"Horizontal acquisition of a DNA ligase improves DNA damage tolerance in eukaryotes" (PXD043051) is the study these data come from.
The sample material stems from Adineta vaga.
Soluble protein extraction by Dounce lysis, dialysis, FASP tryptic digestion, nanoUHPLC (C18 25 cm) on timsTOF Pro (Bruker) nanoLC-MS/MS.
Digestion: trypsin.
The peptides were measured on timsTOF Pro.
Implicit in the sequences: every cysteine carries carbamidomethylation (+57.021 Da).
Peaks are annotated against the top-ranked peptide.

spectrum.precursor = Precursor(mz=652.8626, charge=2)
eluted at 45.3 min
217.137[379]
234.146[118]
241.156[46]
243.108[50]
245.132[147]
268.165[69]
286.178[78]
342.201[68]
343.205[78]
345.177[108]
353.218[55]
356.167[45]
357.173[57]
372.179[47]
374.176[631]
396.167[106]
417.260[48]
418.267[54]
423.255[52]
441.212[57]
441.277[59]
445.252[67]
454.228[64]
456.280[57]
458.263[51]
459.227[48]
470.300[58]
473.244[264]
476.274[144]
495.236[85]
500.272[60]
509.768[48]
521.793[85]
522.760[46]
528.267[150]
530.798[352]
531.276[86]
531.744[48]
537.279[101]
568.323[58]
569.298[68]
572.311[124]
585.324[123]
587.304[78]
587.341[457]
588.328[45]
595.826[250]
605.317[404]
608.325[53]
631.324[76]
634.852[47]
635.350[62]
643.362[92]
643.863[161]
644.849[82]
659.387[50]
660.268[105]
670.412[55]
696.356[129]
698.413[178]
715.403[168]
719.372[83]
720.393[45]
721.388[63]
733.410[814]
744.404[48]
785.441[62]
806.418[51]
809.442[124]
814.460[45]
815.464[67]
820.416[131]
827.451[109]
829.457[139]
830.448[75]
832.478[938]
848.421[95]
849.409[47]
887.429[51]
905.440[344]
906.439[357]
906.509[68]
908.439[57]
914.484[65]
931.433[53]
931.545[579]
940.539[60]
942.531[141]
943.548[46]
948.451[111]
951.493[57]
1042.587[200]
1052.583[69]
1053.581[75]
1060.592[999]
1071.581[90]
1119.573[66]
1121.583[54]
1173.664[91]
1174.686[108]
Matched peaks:
mz,ion
234.15,y2
476.27,y4
605.32,y5
733.41,y6
832.48,y7
931.55,y8
1060.59,y9
530.80,y9++
1173.66,y10
587.34,y10++
245.13,b2
374.18,b3
473.24,b4
572.31,b5
829.46,b7
942.53,b8
1071.58,b9
345.18,y3-H2O
458.26,y4-H2O
587.30,y5-H2O
715.40,y6-H2O
814.46,y7-H2O
815.46,y7-NH3
1042.59,y9-H2O
521.79,y9-H2O++
356.17,b3-H2O
1053.58,b9-H2O
217.14,a2
445.25,a4
643.86,prec-H2O++
342.20,internal-IEV
372.18,internal-ELE
456.28,internal-EVVK
470.30,internal-VKEL
500.27,internal-KELE
Peptide matches:
1) MIEVVKELESK (99%)
Modified residues: none; Share of listed intensity explained: 60%; Measured neutral mass: 1303.711 Da; Order not fixed by the main ion series: S10-K11